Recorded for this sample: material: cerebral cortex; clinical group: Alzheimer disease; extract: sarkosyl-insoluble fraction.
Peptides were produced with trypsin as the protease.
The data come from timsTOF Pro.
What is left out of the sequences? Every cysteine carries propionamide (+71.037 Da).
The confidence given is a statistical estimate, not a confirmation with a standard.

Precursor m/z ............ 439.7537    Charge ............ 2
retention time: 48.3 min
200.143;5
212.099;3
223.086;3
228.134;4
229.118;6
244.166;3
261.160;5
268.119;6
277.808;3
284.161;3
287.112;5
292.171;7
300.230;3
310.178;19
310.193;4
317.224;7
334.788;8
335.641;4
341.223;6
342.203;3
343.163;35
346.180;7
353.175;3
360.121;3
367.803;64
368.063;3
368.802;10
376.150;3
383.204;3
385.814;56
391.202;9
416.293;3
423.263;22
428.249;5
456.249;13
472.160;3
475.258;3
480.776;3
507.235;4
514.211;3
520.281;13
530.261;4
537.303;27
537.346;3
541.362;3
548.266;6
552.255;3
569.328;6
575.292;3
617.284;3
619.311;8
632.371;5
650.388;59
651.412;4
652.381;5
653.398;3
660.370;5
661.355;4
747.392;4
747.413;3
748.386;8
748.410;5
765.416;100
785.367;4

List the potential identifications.
LDINLYK [98%]

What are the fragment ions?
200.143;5 [unassigned]
212.099;3 [unassigned]
223.086;3 [unassigned]
228.134;4 [int(IN)]
229.118;6 [b2]
244.166;3 [unassigned]
261.160;5 [unassigned]
268.119;6 [unassigned]
277.808;3 [unassigned]
284.161;3 [unassigned]
287.112;5 [unassigned]
292.171;7 [unassigned]
300.230;3 [unassigned]
310.178;19 [y2]
310.193;4 [unassigned]
317.224;7 [unassigned]
334.788;8 [unassigned]
335.641;4 [unassigned]
341.223;6 [unassigned]
342.203;3 [b3]
343.163;35 [int(DIN)]
346.180;7 [unassigned]
353.175;3 [unassigned]
360.121;3 [unassigned]
367.803;64 [unassigned]
368.063;3 [unassigned]
368.802;10 [unassigned]
376.150;3 [unassigned]
383.204;3 [y6^2]
385.814;56 [unassigned]
391.202;9 [unassigned]
416.293;3 [unassigned]
423.263;22 [y3]
428.249;5 [a4]
456.249;13 [b4]
472.160;3 [unassigned]
475.258;3 [unassigned]
480.776;3 [unassigned]
507.235;4 [unassigned]
514.211;3 [unassigned]
520.281;13 [y4-17]
530.261;4 [unassigned]
537.303;27 [y4]
537.346;3 [unassigned]
541.362;3 [unassigned]
548.266;6 [unassigned]
552.255;3 [unassigned]
569.328;6 [b5]
575.292;3 [unassigned]
617.284;3 [unassigned]
619.311;8 [unassigned]
632.371;5 [unassigned]
650.388;59 [y5]
651.412;4 [unassigned]
652.381;5 [unassigned]
653.398;3 [unassigned]
660.370;5 [unassigned]
661.355;4 [unassigned]
747.392;4 [unassigned]
747.413;3 [y6-18]
748.386;8 [y6-17]
748.410;5 [unassigned]
765.416;100 [y6]
785.367;4 [unassigned]